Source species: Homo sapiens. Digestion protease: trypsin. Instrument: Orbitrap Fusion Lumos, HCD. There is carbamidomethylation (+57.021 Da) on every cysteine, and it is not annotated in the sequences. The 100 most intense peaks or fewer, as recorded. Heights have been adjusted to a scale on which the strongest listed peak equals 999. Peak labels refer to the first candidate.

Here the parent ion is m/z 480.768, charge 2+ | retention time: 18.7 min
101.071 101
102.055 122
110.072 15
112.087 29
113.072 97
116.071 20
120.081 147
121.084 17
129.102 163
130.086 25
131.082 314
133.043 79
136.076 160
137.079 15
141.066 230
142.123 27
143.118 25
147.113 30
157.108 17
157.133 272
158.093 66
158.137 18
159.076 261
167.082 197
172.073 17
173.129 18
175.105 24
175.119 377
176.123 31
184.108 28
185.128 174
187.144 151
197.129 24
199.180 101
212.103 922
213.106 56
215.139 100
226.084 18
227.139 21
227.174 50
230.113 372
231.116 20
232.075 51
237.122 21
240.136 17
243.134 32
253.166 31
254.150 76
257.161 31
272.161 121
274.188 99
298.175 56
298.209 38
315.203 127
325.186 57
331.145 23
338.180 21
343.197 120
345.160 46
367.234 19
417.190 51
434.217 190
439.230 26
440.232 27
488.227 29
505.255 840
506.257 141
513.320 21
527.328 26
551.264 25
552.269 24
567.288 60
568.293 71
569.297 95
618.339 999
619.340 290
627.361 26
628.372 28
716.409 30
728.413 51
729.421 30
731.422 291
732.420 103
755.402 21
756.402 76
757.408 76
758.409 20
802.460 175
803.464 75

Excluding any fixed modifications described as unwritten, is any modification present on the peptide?
Nope.

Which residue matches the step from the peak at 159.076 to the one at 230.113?
Delta = 71.037; match: alanine (A) (residue mass 71.037).

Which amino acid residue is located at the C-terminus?
R, that is, arginine.

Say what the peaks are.
y1 +R = 175.119, y2 +V = 274.188, y3 +C = 434.217, y4 +A = 505.255, y5 +L = 618.339, y6 +L = 731.422, y7 +A = 802.460, b2 +AS = 159.076, b3 +A = 230.113, b4 +L = 343.197, y1-H2O = 157.108, y1-NH3 = 158.093, y2-NH3 = 257.161, y3-NH3 = 417.190, y4-NH3 = 488.227, b2-H2O = 141.066, b3-H2O = 212.103, b4-H2O = 325.186, a2 = 131.082, a4 = 315.203, internal-AL-CO = 157.133, internal-AL = 185.128, internal-LL-CO = 199.180, internal-LL = 227.174, internal-AC = 232.075, internal-SAL-H2O = 254.150, internal-SAL = 272.161, internal-ACV = 331.145, internal-LAC = 345.160, R-NH3 immonium = 112.087, C(cam) immonium = 133.043, internal-AL-CO iso1 = 158.137, y1 iso1 = 176.123, b3-H2O iso1 = 213.106, b3 iso1 = 231.116, y4 iso1 = 506.257, y5 iso1 = 619.340, y6 iso1 = 732.420, y7 iso1 = 803.464

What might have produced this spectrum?
1. ASALLACVR: 0.99